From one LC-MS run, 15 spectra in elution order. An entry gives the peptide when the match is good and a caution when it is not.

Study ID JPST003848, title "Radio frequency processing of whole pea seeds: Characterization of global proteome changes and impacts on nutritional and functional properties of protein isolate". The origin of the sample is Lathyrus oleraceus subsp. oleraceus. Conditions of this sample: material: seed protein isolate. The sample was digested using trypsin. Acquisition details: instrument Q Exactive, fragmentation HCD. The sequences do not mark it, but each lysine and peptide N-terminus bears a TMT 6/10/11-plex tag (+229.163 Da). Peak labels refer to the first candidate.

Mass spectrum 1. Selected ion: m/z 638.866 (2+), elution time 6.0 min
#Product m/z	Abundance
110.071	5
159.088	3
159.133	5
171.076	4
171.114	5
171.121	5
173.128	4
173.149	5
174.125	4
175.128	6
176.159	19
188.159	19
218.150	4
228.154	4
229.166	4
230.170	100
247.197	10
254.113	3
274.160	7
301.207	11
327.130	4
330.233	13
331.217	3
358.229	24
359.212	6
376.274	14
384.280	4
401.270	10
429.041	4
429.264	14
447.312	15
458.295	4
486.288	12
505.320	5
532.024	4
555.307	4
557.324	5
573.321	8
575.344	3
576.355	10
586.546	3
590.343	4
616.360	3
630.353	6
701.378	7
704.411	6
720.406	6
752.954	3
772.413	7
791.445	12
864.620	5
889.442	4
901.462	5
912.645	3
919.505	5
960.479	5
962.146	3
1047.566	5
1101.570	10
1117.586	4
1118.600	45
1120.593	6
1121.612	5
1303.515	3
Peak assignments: whole tag 230.170, b1 358.229, y1 376.274, a1 330.233, y5 791.445, b2 486.288, y3 576.355, b3 573.321, b4 701.378, b5 772.413, y4 704.411, prec-NH3²⁺ 630.353, b6 901.462, y2 505.320, y6 919.505, a2 458.295, b3-H2O 555.307
Likeliest peptide: QQSQAEK, probability 60%; or QQQSAEK, probability 15%
The peaks leave doubt about the order of one residue pair.

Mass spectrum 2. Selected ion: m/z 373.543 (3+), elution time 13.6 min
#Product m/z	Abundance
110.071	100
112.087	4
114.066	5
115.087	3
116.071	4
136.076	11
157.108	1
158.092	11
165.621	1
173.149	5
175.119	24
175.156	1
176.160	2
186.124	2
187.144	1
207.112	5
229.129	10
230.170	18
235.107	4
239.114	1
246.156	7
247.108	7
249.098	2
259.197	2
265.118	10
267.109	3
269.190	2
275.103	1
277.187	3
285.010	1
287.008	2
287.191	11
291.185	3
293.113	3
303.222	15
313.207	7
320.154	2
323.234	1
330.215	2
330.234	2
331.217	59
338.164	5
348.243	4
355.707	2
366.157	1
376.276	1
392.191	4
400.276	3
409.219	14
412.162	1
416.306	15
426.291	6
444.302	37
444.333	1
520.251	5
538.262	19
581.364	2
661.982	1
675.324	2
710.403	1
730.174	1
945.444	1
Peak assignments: imm. H 110.071, b1 331.217, b2 444.302, y1 175.119, y4 538.262, whole tag 230.170, a2 416.306, a1 303.222, y3 409.219, y1-NH3 158.092, imm. Y 136.076, y2-NH3 229.129, internal EY-CO 265.118, y2 246.156, b2-H2O 426.291, internal YA-CO 207.112, y4-H2O 520.251, y5²⁺ 338.164, internal YA 235.107, y3-NH3 392.191, imm. R-NH3 112.087, b3²⁺ 291.185, internal HE 267.109, internal EY 293.113, b3 581.364, y5 675.324, internal HE-H2O 249.098, b4²⁺ 355.707, internal EY-H2O 275.103, b4 710.403, internal HE-CO 239.114, y1-H2O 157.108
Likeliest peptide: TIHEYAR, probability 99%
Elemental formula: C47[13C]4H80N13[15N]O14
Intensity explained: 84%

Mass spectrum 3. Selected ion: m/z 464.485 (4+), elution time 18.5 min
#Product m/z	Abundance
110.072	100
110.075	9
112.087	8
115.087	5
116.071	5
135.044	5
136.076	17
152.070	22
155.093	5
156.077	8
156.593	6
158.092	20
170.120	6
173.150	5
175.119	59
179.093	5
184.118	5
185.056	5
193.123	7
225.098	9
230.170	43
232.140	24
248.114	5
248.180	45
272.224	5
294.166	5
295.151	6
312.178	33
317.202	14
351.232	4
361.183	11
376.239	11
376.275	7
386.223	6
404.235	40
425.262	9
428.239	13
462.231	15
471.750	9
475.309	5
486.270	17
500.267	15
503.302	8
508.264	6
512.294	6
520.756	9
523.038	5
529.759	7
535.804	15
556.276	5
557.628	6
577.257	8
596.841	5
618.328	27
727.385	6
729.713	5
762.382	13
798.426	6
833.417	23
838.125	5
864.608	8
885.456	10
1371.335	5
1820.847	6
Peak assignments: imm. H 110.072, y1 175.119, whole tag 230.170, b2 404.235, y2 312.178, b4 618.328, b7 833.417, y1-NH3 158.092, b1 317.202, b6 762.382, a2 376.239, y8 885.456, internal HS 225.098, y3 425.262, imm. R-NH3 112.087, b3 503.302, y2-NH3 295.151, y2²⁺ 156.593, y4 512.294, b2-H2O 386.223, y7 798.426, y6 727.385, a3 475.309, y2-H2O 294.166
Likeliest peptide: SSVDSGAHSATNSLHR, probability 99%
Elemental formula: C72[13C]4H124N25[15N]O28
Intensity explained: 56%

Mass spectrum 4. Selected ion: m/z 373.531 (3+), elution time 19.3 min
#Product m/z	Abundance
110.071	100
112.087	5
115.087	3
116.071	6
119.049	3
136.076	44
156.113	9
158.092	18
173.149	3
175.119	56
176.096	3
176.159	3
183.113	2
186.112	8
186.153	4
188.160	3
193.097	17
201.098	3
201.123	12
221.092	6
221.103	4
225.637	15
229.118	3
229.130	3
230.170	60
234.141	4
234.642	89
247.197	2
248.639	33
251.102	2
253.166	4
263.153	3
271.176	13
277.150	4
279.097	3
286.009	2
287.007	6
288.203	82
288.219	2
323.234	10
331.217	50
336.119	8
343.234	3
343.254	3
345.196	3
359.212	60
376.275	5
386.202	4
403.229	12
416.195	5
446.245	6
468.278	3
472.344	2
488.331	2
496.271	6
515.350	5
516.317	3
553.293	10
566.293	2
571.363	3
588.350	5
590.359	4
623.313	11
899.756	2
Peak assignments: imm. H 110.071, y2 288.203, whole tag 230.170, b1 359.212, y1 175.119, a1 331.217, imm. Y 136.076, b2²⁺ 248.639, y1-NH3 158.092, internal GY-CO 193.097, y2-NH3 271.176, y3 403.229, internal DL-CO 201.123, y5 623.313, b3 553.293, internal GYD 336.119, b2 496.271, internal GY 221.092, imm. R-NH3 112.087, b5²⁺ 416.195, y3-NH3 386.202, b3²⁺ 277.150, internal YD 279.097, a2 468.278, internal DL 229.118, internal YD-CO 251.102, y4 566.293
Likeliest peptide: EHGYDLR, probability 99%
Elemental formula: C46[13C]4H76N13[15N]O15
Intensity explained: 73%

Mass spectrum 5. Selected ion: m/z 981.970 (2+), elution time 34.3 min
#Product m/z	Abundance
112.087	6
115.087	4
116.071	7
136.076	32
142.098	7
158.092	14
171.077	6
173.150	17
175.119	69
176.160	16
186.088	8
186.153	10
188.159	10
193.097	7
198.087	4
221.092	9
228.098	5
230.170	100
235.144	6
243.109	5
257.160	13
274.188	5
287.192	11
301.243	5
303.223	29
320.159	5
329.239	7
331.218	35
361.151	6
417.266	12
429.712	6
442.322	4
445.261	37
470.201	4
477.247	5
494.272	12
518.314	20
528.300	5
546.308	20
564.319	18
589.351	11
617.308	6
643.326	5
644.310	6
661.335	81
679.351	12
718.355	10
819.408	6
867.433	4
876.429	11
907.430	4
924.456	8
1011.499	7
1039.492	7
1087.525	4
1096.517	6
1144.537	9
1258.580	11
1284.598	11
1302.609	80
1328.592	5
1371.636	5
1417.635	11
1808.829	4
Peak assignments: whole tag 230.170, b4 661.335, y13 1302.609, y1 175.119, b2 445.261, b1 331.218, imm. Y 136.076, a1 303.223, b3 546.308, a3 518.314, y1-NH3 158.092, y2-NH3 257.160, y6 679.351, a2 417.266, y4 494.272, b11 1284.598, y14 1417.635, b7 876.429, b5 718.355, internal GY 221.092, y11 1144.537, internal GQ 186.088, y9 924.456, internal GY-CO 193.097, b8 1039.492, a8 1011.499, b6 819.408, imm. R-NH3 112.087, b9 1096.517, b4-NH3 644.310, y4-NH3 477.247, b4-H2O 643.326, b3-H2O 528.300, internal GQG 243.109, y2 274.188, internal GYV 320.159, y8 867.433, y10 1087.525, y9-NH3 907.430
Likeliest peptide: TNTDGTGYGSTGQGYVR, probability 99%
Elemental formula: C79[13C]4H128N23[15N]O31
Intensity explained: 79%

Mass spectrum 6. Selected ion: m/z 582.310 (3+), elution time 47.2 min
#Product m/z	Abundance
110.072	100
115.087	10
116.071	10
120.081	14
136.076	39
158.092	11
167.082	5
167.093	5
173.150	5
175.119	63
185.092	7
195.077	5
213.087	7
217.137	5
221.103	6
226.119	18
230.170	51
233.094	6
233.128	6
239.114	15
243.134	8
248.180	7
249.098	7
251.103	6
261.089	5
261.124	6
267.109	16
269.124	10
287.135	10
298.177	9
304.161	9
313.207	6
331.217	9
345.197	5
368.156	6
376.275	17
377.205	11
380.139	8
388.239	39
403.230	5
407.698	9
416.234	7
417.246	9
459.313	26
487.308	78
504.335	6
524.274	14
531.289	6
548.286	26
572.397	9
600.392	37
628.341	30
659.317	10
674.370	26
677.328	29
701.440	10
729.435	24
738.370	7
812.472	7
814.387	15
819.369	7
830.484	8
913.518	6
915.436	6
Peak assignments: imm. H 110.072, b3 487.308, y1 175.119, whole tag 230.170, b2 388.239, b4 600.392, y5 677.328, a3 459.313, y4 548.286, b5 729.435, internal HE 267.109, y6 814.387, internal TH 239.114, y1-NH3 158.092, y5-H2O 659.317, y2-NH3 287.135, a5 701.440, y2 304.161, y6²⁺ 407.698, a4 572.397, y3 417.246, b1 331.217, internal LE 243.134, b6 830.484, b6-H2O 812.472, internal HE-H2O 249.098, internal EM-CO 233.094, internal TH-H2O 221.103, b7-H2O 913.518, internal THE 368.156, y7 915.436, internal EM 261.089
Likeliest peptide: TGVLETTHEMLER, probability 99%
Elemental formula: C71[13C]4H126N19[15N]O25S
Intensity explained: 67%

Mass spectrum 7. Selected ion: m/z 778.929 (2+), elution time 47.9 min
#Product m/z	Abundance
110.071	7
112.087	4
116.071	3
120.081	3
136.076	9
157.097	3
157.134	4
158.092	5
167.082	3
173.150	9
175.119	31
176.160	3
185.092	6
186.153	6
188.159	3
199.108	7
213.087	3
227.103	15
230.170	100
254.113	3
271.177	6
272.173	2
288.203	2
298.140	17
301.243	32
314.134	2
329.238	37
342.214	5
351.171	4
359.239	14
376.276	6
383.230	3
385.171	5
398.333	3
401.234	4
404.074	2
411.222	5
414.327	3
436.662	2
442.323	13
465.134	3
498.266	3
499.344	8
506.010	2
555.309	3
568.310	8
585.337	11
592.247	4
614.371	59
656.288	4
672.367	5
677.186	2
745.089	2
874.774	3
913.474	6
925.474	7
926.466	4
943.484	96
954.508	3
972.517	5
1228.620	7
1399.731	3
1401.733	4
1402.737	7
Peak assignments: whole tag 230.170, y9 943.484, b4 614.371, b1 329.238, a1 301.243, y1 175.119, internal PEA 298.140, internal PE 227.103, y3 359.239, b2 442.323, y5 585.337, b3 499.344, y5-NH3 568.310, y9-H2O 925.474, internal PE-CO 199.108, y12 1228.620, internal PS 185.092, y2-NH3 271.177, y6 672.367, internal SPEA 385.171, y1-NH3 158.092, y3-NH3 342.214, b8 972.517, internal PEAL 411.222, y9-NH3 926.466, imm. R-NH3 112.087, internal PS-CO 157.097, internal PS-H2O 167.082, b8-H2O 954.508, a2 414.327, internal DP 213.087, internal SPE 314.134, y2 288.203
Likeliest peptide: VLGDPSSSPEALR, probability 99%
Elemental formula: C64[13C]4H114N17[15N]O23
Intensity explained: 81%

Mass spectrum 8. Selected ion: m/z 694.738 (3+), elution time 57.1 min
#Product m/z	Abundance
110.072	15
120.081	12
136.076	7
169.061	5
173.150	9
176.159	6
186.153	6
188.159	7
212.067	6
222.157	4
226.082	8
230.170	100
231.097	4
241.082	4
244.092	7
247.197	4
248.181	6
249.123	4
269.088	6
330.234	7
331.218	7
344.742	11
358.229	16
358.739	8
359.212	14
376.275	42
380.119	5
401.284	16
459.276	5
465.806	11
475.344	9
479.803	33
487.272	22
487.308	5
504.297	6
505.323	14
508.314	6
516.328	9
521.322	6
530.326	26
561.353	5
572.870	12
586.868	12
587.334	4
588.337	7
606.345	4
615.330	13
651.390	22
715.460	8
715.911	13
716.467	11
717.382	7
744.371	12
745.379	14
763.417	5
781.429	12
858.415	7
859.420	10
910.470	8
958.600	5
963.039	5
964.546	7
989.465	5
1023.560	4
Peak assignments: whole tag 230.170, y1 376.275, b4²⁺ 479.803, b5²⁺ 530.326, b7²⁺ 651.390, y2 505.323, b1 359.212, b8²⁺ 715.911, imm. F 120.081, b6²⁺ 586.868, y4 781.429, b2 716.467, y5 910.470, b2²⁺ 358.739, a1 331.218, b5-H2O²⁺ 521.322, y2-H2O 487.308, y4-H2O 763.417, b4 958.600, y6 1023.560
Likeliest peptide: EKIETLEEFEK, probability 99%
Elemental formula: C86[13C]12H159N16[15N]3O29
Intensity explained: 51%

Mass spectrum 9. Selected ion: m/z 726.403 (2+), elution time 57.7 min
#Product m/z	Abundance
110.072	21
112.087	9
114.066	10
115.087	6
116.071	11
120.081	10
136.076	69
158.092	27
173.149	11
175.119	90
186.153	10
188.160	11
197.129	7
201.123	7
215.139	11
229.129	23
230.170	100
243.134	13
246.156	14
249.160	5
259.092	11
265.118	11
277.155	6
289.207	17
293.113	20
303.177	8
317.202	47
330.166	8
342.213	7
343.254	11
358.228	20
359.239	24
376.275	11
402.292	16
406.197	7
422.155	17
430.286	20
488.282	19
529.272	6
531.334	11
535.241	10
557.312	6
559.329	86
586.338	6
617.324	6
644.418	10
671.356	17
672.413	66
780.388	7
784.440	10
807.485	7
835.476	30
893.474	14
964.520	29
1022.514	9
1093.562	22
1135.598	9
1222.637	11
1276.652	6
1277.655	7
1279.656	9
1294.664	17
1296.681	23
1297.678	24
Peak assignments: whole tag 230.170, y1 175.119, b3 559.329, imm. Y 136.076, b4 672.413, b1 317.202, b5 835.476, b6 964.520, y1-NH3 158.092, y3 359.239, y2-NH3 229.129, b7 1093.562, internal YE 293.113, b2 430.286, y4 488.282, a1 289.207, internal YEE 422.155, a2 402.292, y7 893.474, y2 246.156, internal IE 243.134, a3 531.334, internal YE-CO 265.118, internal EE 259.092, internal IE-CO 215.139, a4 644.418, internal EIYE 535.241, y9 1135.598, y8 1022.514, imm. R-NH3 112.087, y6 780.388, internal EIY 406.197, y3-NH3 342.213, a5 807.485, y5 617.324, internal IY 277.155, internal IY-CO 249.160
Likeliest peptide: SIEIYEEIAR, probability 99%
Elemental formula: C62[13C]4H107N14[15N]O21
Intensity explained: 75%

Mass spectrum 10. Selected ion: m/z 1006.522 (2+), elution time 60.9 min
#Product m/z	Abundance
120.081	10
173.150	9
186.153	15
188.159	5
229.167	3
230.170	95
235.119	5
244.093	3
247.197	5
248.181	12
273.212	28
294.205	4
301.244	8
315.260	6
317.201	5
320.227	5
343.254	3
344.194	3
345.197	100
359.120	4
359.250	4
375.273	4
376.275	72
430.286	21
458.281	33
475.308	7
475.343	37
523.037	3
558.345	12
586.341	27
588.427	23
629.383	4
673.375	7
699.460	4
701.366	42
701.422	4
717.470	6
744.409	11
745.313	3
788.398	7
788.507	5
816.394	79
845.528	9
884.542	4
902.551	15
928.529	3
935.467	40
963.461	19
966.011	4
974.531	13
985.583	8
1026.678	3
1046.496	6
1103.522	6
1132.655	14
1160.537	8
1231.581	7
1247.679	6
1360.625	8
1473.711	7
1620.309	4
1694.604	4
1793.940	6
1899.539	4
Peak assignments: b1 345.197, whole tag 230.170, b5 816.394, y1 376.275, b4 701.366, a6 935.467, y2 475.343, b2 458.281, b3 586.341, y3 588.427, a2 430.286, b6 963.461, y7 902.551, y9-CH4SO 1132.655, a3 558.345, imm. F 120.081, y6 845.528, b9-CH4SO 1160.537, y8-CH4SO 985.583, b11-CH4SO 1360.625, a4 673.375, a5 788.398, b12-CH4SO 1473.711, b10-CH4SO 1231.581, b7-CH4SO 1046.496, y10-CH4SO 1247.679, y4 717.470, b8-CH4SO 1103.522, a1 317.201, y5 788.507, y4-H2O 699.460, y7-H2O 884.542, internal QDD 359.120, y1-NH3 359.250, internal QD 244.093
Likeliest peptide: DLQDDFM[+15.9949]GGAEIVK, probability 99%
Elemental formula: C82[13C]8H144N18[15N]2O29S
Intensity explained: 80%

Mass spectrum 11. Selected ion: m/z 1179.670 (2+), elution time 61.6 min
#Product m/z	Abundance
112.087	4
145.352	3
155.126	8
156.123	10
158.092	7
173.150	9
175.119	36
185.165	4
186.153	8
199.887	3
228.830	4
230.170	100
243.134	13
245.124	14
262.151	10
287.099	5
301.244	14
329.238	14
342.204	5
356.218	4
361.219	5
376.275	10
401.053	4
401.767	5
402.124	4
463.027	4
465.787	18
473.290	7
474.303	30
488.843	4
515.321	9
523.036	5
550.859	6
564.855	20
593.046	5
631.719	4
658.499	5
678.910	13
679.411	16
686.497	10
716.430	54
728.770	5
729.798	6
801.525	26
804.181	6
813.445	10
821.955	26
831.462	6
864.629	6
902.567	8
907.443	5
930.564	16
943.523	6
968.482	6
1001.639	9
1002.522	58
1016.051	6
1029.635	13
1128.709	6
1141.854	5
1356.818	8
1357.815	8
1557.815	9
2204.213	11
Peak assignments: whole tag 230.170, y9 1002.522, y6 716.430, y1 175.119, y4 474.303, b3 801.525, b11²⁺ 821.955, b8²⁺ 13C 679.411, b4 930.564, b1 329.238, y2-NH3 245.124, a1 301.244, b8²⁺ 678.910, b5 1029.635, internal IE 243.134, y7-H2O 813.445, b2 686.497, y2 262.151, y14 1557.815, a5 1001.639, b8 13C 1357.815, a4 902.567, b8 1356.818, y1-NH3 158.092, internal KD 473.290, y7 831.462, b6 1128.709, y3 361.219, internal DGN 287.099, a2 658.499, internal ELV 342.204, internal IEL 356.218, internal DGND 402.124, imm. R-NH3 112.087
Likeliest peptide: VKDEVVLDGNDIELVSR, probability 99%
Elemental formula: C97[13C]8H178N24[15N]2O34
Intensity explained: 74%

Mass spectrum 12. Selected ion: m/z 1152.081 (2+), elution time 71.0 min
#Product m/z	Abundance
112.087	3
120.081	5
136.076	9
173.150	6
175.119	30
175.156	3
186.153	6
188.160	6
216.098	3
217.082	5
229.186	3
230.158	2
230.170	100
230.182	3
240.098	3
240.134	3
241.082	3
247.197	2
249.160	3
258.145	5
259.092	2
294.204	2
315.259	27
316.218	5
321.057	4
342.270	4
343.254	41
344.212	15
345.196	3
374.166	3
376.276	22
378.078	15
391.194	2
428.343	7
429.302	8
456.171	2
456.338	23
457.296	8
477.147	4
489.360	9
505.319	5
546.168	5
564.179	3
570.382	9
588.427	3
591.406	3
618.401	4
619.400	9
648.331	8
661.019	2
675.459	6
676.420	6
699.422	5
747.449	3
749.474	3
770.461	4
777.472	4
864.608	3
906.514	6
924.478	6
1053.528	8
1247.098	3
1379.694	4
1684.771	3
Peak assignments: whole tag 230.170, b1 343.254, y1 175.119, a1 315.259, b2 456.338, imm. Y 136.076, b3 619.400, y9 1053.528, y6 648.331, a2 428.343, b6 906.514, b4 676.420, y8 924.478, internal IGS 258.145, b5 777.472, b10 1379.694, y15 1684.771, a3 591.406, internal IGS-H2O 240.134, a5 749.474, imm. R-NH3 112.087, y3-NH3 374.166, y3 391.194
Likeliest peptide: LLYGTEQTDEYIGSLTDR, probability 99%
Elemental formula: C98[13C]4H160N23[15N]O36
Intensity explained: 60%

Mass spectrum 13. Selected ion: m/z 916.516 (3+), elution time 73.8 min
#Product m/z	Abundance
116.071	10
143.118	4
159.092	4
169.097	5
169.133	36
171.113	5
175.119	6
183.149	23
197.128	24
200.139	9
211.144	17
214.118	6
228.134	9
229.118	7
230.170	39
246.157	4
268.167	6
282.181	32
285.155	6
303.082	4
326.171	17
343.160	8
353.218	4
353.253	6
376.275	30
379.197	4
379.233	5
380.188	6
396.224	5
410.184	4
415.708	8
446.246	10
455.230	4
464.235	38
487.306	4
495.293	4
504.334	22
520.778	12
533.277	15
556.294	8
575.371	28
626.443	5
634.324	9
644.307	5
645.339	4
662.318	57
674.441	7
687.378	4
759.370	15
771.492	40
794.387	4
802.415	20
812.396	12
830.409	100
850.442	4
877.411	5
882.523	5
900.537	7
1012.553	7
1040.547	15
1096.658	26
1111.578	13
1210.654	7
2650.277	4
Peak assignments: b6 830.409, b4 662.318, y5 771.492, whole tag 230.170, internal VP-CO 169.133, internal APL 282.181, y1 376.275, y3 575.371, y8 1096.658, internal VP 197.128, internal PL-CO 183.149, y2 504.334, a6 802.415, internal PL 211.144, internal PVE 326.171, b8 1040.547, b3 533.277, b5 759.370, b9 1111.578, b6-H2O 812.396, b2 446.246, internal NI-CO 200.139, a4 634.324, internal NI 228.134, internal NID 343.160, y4 674.441, a8 1012.553, internal ID 229.118, b10 1210.654, y6 900.537, internal PVA 268.167, internal VN 214.118, internal AVN 285.155, internal AV 171.113, internal PAPL 379.233, internal PVAQ 396.224, internal PA 169.097, y6-H2O 882.523, b4-H2O 644.307, internal PLAVN 495.293, internal APLA 353.218, internal AV-CO 143.118, y2-NH3 487.306
Likeliest peptide: SESEPAPLAVNIDVPVEPVAQK, probability 99%
Elemental formula: C117[13C]8H205N27[15N]2O39
Intensity explained: 83%

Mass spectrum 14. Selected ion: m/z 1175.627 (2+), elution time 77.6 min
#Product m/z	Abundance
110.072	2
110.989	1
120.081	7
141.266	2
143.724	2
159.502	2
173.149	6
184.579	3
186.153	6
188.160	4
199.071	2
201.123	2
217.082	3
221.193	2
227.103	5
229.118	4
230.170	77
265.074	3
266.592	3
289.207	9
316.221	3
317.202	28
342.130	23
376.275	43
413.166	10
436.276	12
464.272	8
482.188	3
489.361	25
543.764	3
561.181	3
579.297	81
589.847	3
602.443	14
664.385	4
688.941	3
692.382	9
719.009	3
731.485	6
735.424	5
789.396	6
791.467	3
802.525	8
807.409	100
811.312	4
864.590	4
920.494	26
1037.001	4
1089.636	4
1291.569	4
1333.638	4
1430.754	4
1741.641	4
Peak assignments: b5 807.409, b3 579.297, whole tag 230.170, y1 376.275, b1 317.202, b6 920.494, y2 489.361, internal PED 342.130, y3 602.443, a2 436.276, internal PEDA 413.166, a1 289.207, b4 692.382, y5 802.525, b2 464.272, imm. F 120.081, y4 731.485, b5-H2O 789.396, internal PE 227.103, a4 664.385, y11 1430.754, y8 1089.636, internal DI 229.118, internal SE 217.082, internal SE-H2O 199.071, internal DI-CO 201.123
Likeliest peptide: SFDIDLPEDASEAEIIK, probability 99%
Elemental formula: C99[13C]8H170N20[15N]2O36
Intensity explained: 85%

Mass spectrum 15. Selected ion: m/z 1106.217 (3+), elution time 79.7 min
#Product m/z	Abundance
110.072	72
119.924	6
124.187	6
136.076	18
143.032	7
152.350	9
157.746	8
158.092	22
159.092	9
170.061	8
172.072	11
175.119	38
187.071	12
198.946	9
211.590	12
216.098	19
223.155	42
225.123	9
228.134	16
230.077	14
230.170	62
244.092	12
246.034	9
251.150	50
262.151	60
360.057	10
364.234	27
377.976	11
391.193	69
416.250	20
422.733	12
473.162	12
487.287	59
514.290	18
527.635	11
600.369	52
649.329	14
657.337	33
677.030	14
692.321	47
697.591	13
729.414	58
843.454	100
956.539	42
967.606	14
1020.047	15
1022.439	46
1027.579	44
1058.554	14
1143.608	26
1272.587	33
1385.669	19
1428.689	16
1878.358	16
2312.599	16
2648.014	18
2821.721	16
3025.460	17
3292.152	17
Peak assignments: b5 843.454, imm. H 110.072, y3 391.193, whole tag 230.170, y2 262.151, b2 487.287, b4 729.414, b3 600.369, internal IH 251.150, y6 692.321, y9 1022.439, b7 1027.579, internal IH-CO 223.155, b6 956.539, y1 175.119, y11 1272.587, internal IIH 364.234, y1-NH3 158.092, b1 416.250, internal SQ 216.098, y12 1385.669, imm. Y 136.076, internal NL 228.134, b11 1428.689, internal DN 230.077, internal EN 244.092, internal AD 187.071, internal NG 172.072, imm. W 159.092
Likeliest peptide: WALENLADNGDNIYIIHISQDSVDESR, probability 99%
Elemental formula: C141[13C]4H223N38[15N]O50
Intensity explained: 73%